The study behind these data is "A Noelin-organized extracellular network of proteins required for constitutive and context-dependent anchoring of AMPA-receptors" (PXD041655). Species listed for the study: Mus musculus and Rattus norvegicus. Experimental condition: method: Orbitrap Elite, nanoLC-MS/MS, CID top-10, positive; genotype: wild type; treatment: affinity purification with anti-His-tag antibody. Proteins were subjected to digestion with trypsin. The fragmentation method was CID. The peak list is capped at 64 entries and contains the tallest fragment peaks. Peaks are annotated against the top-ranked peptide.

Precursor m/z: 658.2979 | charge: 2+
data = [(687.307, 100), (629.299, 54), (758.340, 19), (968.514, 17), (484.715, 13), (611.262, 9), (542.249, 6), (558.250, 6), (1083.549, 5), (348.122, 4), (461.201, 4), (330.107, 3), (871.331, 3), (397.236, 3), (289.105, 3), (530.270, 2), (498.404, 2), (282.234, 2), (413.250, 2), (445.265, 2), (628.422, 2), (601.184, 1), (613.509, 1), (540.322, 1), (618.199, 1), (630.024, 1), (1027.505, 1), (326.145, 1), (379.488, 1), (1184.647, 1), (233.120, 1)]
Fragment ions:
687.307 y6+
629.299 b6+
758.340 y7+
968.514 y9+
611.262 b6-H2O+
542.249 y10++
558.250 b5+
1083.549 y10+
348.122 b3+
461.201 y4+
330.107 b3-H2O+
530.270 a5+
Candidate: MTDPLAPEGDNR
Certainty: moderate
Could also be: -
Measured neutral mass: 1314.581 Da